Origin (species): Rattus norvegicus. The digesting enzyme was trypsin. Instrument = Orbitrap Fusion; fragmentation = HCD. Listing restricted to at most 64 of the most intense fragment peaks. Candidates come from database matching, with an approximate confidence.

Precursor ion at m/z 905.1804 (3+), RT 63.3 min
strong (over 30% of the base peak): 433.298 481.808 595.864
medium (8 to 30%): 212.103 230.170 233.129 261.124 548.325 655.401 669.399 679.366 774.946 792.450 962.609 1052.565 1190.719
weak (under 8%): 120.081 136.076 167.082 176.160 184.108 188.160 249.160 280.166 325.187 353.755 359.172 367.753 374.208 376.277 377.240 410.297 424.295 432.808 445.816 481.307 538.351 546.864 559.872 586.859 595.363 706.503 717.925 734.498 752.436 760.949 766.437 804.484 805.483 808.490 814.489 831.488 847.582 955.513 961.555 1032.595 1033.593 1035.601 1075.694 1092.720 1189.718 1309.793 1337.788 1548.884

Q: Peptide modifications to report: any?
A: Yes, list a TMT 6/10/11-plex tag on the N-terminus, a TMT 6/10/11-plex tag on K2 and a TMT 6/10/11-plex tag on K17.

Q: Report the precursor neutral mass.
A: The value is 2712.519 Da, the product of (m/z − 1.00728) and 3.

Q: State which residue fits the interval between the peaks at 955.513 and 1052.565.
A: With a residue mass of 97.053, proline (P) matches the gap of 97.052.

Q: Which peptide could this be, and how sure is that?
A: [TMT6plex]-FK[TMT6plex]LDLDFPNLPYLMDGK[TMT6plex]
Confidence: 0.99

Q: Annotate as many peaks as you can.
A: 120.081: immonium F, 136.076: immonium Y, 184.108: int(PN-CO), 212.103: int(PN), 230.170: intact tag, 233.129: int(PY-CO), 261.124: int(PY), 325.187: int(PNL), 359.172: int(FPN), 367.753: b2^2+, 374.208: int(LPY), 376.277: y1, 377.240: b1, 424.295: b3^2+, 433.298: y2, 481.808: b4^2+, 538.351: b5^2+, 548.325: y3, 586.859: b6-H2O^2+, 595.864: b6^2+, 669.399: b7^2+, 679.366: y4, 706.503: a2, 717.925: b8^2+, 734.498: b2, 766.437: b9-NH3^2+, 774.946: b9^2+, 792.450: y5, 831.488: b10^2+, 847.582: b3, 955.513: y6, 961.555: b12^2+, 962.609: b4, 1052.565: y7, 1075.694: b5, 1190.719: b6, 1309.793: a7, 1337.788: b7, 1548.884: b9

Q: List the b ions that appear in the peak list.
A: b1, b2, b3, b4, b5, b6, b7, b8, b9, b10 and b12.

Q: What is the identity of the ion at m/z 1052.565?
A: That peak, m/z 1052.565, is y7: the last 7 residues (PYLMDGK), charge 1+.

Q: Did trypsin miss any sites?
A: Yes, 1; the enzyme did not cut after K2.